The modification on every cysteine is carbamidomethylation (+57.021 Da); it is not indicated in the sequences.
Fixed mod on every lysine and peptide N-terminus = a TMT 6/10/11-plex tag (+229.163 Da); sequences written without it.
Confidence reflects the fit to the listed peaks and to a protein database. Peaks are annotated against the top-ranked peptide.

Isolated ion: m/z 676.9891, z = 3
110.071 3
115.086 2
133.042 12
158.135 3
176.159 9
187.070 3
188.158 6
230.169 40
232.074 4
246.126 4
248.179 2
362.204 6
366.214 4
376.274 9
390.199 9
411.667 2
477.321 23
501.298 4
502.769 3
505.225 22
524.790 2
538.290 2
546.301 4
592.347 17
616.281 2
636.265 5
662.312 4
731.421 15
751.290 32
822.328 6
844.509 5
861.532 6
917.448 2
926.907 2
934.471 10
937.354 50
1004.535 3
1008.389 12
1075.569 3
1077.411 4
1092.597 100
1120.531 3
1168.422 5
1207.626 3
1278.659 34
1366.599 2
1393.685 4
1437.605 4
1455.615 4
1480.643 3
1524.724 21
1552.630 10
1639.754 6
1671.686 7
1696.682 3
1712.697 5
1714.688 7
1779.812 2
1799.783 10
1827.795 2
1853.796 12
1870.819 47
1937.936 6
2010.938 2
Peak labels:
376.274: y1
477.321: y2
592.347: y3
861.532: y5
1092.597: y7
1207.626: y8
1278.659: y9
1393.685: y10
1524.724: y11
1639.754: y12
390.199: b1
505.225: b2
636.265: b3
751.290: b4
822.328: b5
937.354: b6
1008.389: b7
1168.422: b8
1437.605: b10
1552.630: b11
731.421: y4-NH3
366.214: y4-NH3 2+
844.509: y5-NH3
1004.535: y6-NH3
502.769: y6-NH3 2+
1075.569: y7-NH3
538.290: y7-NH3 2+
362.204: a1
187.070: internal DA
232.074: internal AC
133.042: C(cam) immonium
230.169: tag ion
Assignment: CDMDADACIRDTK, probability 99%
PTMs: only the fixed ones; Molecular formula: C75[13C]8H139N21[15N]2O29S3; Cleavages seen: 11 of 12; Observed mass: 2027.945 Da

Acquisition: The sample analysed here came from Nematostella vectensis. Experimental condition: material: decellularized mesoglea (extracellular matrix). The digesting enzyme was trypsin. The spectra were recorded on Q Exactive.